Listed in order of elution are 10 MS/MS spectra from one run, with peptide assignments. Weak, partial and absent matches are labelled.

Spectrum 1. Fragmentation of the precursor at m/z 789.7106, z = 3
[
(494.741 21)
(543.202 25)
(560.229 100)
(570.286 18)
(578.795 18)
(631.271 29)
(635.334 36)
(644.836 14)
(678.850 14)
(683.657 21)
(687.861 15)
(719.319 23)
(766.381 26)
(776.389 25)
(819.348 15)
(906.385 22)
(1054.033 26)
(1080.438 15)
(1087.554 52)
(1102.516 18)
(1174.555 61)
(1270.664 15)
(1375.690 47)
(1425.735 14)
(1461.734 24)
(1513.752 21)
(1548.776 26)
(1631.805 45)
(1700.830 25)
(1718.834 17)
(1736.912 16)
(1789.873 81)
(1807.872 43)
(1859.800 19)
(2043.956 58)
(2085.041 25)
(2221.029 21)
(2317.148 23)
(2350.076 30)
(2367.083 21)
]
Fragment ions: 560.229 y5 | 631.271 y6 | 819.348 y8 | 906.385 y9 | 1080.438 y11 | 494.741 b9++ | 1087.554 b10 | 687.861 b13++ | 1461.734 b14 | 1548.776 b15 | 1807.872 b18 | 2221.029 b22 | 543.202 y5-NH3 | 578.795 b11-H2O++ | 1270.664 b12-NH3 | 635.334 b12-H2O++ | 678.850 b13-H2O++ | 766.381 b15-NH3++ | 1631.805 b16-H2O | 1718.834 b17-H2O | 1789.873 b18-H2O | 1102.516 b22-NH3++
Possible identities: {"GLVERM[+15.9949]QSAVSISSSTSAPSDNQ": 0.90}
Theoretical neutral mass: 2366.1020 Da
Precursor mass error: +3.4 ppm
Bonds covered: 9 of 22
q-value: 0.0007
Residues the ladder does not order: G1-A9, S11-I12, T16-S17, P19-N22

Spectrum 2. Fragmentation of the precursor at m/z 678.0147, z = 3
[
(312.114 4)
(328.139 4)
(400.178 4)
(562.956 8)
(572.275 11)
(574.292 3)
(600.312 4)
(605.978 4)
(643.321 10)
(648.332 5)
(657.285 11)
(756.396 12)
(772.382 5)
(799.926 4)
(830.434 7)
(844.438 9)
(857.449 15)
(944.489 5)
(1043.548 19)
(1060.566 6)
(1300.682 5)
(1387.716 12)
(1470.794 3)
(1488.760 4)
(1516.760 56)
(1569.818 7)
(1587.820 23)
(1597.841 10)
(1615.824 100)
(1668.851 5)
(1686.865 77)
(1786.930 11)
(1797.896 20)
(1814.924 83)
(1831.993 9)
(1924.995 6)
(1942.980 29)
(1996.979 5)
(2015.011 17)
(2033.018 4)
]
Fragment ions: -
Possible identities: unidentified

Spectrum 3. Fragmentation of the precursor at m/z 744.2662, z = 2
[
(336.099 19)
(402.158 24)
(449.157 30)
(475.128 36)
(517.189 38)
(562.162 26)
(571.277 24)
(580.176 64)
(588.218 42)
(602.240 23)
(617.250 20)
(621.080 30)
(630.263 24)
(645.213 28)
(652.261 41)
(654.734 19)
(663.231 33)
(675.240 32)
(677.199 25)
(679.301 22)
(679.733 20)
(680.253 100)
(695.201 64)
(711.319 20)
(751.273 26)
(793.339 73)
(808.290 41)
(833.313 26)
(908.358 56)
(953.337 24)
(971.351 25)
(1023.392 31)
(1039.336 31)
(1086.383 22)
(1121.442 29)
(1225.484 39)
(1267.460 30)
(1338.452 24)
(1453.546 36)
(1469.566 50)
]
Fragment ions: 336.099 y3 | 580.176 y5 | 695.201 y6 | 808.290 y7 | 971.351 y8 | 1086.383 y9 | 402.158 b4 | 517.189 b5 | 680.253 b6 | 793.339 b7 | 908.358 b8 | 1023.392 b9 | 1267.460 b11 | 562.162 y5-H2O | 677.199 y6-H2O | 953.337 y8-H2O | 663.231 b6-NH3 | 652.261 a6 | 475.128 int. DDED
Possible identities: {"SNAEDYLDDEDSD": 0.99}
Theoretical neutral mass: 1486.5220 Da
Precursor mass error: -2.8 ppm
Bonds covered: 8 of 12
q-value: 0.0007
Residues the ladder does not order: S1-E4, S12-D13

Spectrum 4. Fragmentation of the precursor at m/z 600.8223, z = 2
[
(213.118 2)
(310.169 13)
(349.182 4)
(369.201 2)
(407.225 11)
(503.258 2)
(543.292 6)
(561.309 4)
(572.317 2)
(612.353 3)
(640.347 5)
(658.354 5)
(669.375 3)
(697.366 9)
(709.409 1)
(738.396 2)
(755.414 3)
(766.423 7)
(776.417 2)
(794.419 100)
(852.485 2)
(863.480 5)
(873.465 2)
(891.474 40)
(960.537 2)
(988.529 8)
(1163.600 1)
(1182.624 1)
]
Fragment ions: -
Possible identities: no confident match

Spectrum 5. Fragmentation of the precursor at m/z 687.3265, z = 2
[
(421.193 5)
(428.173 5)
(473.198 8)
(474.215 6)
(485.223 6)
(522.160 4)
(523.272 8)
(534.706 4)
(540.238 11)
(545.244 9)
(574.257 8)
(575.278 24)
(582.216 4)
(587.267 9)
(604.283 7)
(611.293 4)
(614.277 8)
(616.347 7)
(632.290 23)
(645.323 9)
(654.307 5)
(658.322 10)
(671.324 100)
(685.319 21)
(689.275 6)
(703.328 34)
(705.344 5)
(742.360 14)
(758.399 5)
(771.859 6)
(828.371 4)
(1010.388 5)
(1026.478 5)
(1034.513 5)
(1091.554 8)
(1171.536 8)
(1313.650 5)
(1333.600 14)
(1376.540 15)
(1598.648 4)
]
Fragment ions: 671.324 y6 | 742.360 y7 | 632.290 b7 | 703.328 b8 | 1026.478 b11 | 614.277 b7-H2O | 685.319 b8-H2O
Possible identities: {"SAASSEVAPPETDI": 0.60}

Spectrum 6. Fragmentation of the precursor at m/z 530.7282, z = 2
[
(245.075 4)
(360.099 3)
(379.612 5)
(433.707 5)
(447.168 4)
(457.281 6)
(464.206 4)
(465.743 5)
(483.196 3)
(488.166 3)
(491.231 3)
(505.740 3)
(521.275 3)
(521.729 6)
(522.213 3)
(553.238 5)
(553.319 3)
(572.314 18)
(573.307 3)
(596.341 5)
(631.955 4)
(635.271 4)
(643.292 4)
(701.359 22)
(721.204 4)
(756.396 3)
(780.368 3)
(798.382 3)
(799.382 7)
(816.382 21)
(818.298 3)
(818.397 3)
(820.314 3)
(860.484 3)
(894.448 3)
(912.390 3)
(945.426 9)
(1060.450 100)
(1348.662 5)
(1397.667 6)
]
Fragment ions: 457.281 y4 | 572.314 y5 | 701.359 y6 | 816.382 y7 | 945.426 y8 | 245.075 b2 | 360.099 b3 | 798.382 y7-H2O | 464.206 y8-H2O++ | 521.729 precursor-H2O++ | 522.213 precursor-NH3++ | 1060.450 precursor
Possible identities: {"DEDEDGRPK": 0.99}
Theoretical neutral mass: 1059.4469 Da
Precursor mass error: -4.7 ppm
Bonds covered: 5 of 8
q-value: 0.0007
Residues the ladder does not order: G6-K9

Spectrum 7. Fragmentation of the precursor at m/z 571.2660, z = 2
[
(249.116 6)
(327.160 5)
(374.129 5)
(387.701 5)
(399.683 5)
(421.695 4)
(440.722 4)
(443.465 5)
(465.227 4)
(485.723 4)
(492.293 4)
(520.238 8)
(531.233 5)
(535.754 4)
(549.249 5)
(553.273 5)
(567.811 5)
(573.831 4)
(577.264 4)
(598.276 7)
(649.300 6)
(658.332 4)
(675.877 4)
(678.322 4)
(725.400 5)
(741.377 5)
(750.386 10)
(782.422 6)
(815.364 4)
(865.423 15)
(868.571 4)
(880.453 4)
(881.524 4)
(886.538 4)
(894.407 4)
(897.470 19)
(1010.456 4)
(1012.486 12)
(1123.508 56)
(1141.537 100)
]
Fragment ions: 327.160 y4 | 750.386 y8 | 865.423 y9 | 1012.486 y10 | 577.264 b5 | 678.322 b6 | 815.364 b7 | 374.129 b3-H2O | 894.407 b8-H2O
Possible identities: {"EFDGKTHPGGP": 0.99}
Theoretical neutral mass: 1140.5200 Da
Precursor mass error: -2.2 ppm
Bonds covered: 6 of 10
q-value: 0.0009
Residues the ladder does not order: G4-K5, P8-P11

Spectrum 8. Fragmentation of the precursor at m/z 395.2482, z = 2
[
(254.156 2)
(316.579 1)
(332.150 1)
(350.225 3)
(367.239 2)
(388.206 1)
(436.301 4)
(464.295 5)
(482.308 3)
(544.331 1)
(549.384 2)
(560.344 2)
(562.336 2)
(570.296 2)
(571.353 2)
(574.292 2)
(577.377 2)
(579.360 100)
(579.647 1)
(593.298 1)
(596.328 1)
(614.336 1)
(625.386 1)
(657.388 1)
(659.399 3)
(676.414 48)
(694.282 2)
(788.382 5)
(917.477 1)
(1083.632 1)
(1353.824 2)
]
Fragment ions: 482.308 y4 | 579.360 y5 | 676.414 y6 | 464.295 b4 | 577.377 b5 | 562.336 y5-NH3 | 436.301 a4 | 549.384 a5
Possible identities: {"LPPRIPP": 0.99}
Theoretical neutral mass: 788.4909 Da
Precursor mass error: -11.4 ppm
Bonds covered: 5 of 6
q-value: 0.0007
Residues the ladder does not order: none

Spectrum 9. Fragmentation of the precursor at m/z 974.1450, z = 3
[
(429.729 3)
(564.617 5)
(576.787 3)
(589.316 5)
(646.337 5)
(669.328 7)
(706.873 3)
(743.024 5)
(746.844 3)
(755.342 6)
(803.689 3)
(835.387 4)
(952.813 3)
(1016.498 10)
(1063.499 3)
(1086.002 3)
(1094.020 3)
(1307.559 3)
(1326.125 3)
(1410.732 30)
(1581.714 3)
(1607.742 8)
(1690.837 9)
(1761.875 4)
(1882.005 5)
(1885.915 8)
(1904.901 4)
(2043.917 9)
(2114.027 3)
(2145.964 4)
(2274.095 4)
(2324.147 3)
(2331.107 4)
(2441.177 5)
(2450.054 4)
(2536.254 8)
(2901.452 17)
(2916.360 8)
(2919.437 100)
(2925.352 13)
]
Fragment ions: 589.316 y5 | 646.337 y6 | 1410.732 y13 | 755.342 b14++ | 2274.095 b21 | 2331.107 b22 | 746.844 b14-NH3++ | 1885.915 b18-H2O
Possible identities: {"RALPPNTSNAEENDPPTVELQGGLM[+15.9949]PR isolated at M+1": 0.35, "RALPPNTSN[+0.9840]AEENDPPTVELQGGLM[+15.9949]PR": 0.10, "RALPPN[+0.9840]TSNAEENDPPTVELQGGLM[+15.9949]PR": 0.05}
A deamidated peptide is hard to tell from a heavier isotope of the unmodified one.

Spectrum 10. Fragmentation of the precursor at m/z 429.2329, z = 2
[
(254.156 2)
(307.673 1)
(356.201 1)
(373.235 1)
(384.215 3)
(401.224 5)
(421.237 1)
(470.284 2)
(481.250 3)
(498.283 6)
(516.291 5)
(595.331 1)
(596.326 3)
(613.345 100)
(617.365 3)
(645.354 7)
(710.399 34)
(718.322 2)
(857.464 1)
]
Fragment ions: 516.291 y5 | 613.345 y6 | 710.399 y7 | 356.201 y3-H2O | 596.326 y6-NH3 | 857.464 precursor
Possible identities: {"FPPAAQAR": 0.85}
Theoretical neutral mass: 856.4555 Da
Precursor mass error: -5.0 ppm
Bonds covered: 3 of 7
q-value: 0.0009
Residues the ladder does not order: A4-R8

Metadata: Taxon: Sus scrofa domesticus. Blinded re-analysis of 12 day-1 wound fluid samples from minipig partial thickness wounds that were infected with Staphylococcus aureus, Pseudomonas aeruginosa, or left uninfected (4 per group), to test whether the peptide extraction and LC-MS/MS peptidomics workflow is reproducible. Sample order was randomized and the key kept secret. Conditions of this sample: material: wound fluid from dressing; time: 24 hours post infection (day 1); extract: endogenous peptides (30 kDa filtrate). Digest: trypsin. These spectra were measured on timsTOF HT.